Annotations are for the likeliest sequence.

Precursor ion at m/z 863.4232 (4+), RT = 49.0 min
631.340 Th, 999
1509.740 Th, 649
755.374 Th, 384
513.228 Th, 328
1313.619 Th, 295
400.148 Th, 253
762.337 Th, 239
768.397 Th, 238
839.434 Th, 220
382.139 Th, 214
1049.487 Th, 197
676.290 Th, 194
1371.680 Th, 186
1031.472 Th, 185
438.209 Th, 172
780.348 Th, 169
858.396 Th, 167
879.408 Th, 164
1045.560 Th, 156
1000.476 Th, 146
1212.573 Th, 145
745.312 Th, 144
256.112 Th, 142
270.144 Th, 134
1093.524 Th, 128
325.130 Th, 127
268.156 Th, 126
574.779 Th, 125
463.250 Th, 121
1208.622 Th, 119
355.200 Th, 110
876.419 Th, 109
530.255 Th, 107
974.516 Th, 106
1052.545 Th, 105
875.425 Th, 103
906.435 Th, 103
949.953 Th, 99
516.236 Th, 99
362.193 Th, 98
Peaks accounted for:
463.250,y4
631.340,y6
768.397,y7
839.434,y8
1052.545,y10
1212.573,y11
1313.619,y12
1509.740,y14
755.374,y14^2
906.435,y17^2
949.953,y18^2
1000.476,y19^2
1093.524,y21^2
530.255,b5
780.348,b7
400.148,b4-17
513.228,b5-17
676.290,b6-17
762.337,b7-18
875.425,b8-18
1049.487,b10-18
270.144,int(PAT)
Candidate peptides:
- (cam)-QSSGLYSLSSVVSVTSSSQPVTC(cam)NVAHPATNTK (very low, 35%)
Neutral mass: 3449.664 Da

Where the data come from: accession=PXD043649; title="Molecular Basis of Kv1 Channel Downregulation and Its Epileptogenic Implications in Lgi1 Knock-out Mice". Organism of origin: Mus musculus. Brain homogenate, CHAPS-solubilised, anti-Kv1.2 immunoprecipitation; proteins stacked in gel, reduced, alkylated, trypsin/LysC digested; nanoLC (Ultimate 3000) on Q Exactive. Recorded for this sample: extract: anti-Kv1.2 immunoprecipitate (CHAPS-solubilised). Enzyme used for proteolysis: trypsin. MS/MS acquired on Q Exactive.